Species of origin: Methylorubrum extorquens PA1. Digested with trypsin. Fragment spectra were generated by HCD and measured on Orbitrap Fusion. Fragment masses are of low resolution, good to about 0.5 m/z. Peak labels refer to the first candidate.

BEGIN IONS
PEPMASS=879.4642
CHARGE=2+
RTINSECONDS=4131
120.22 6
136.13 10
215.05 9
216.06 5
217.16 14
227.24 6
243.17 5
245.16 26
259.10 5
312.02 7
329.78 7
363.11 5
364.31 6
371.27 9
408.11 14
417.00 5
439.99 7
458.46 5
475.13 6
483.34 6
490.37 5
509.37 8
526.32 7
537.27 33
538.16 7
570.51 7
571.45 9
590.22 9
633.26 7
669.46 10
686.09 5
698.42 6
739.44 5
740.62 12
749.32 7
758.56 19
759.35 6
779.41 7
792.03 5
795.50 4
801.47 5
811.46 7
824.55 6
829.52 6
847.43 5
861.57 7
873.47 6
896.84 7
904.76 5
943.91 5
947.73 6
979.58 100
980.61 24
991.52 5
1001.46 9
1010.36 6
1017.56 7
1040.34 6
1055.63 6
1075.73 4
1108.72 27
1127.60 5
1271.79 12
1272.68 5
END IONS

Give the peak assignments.
371.27 (y(3) +PVR); 570.51 (y(5) +AQ); 669.46 (y(6) +V); 740.62 (y(7) +A); 811.46 (y(8) +A); 979.58 (y(10) +PA); 490.37 (y(10) 2+); 1108.72 (y(11) +E); 1271.79 (y(12) +Y); 758.56 (y(14) 2+ +PF); 243.17 (b(2) +IE); 779.41 (b(6)); 215.05 (a(2)); 120.22 (Imm-F); 136.13 (Imm-Y); 980.61 (y(10) isotope); 1272.68 (y(12) isotope)

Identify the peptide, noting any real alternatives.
{"IEPFYEPAAAVAQPVR": "firm, 99%"}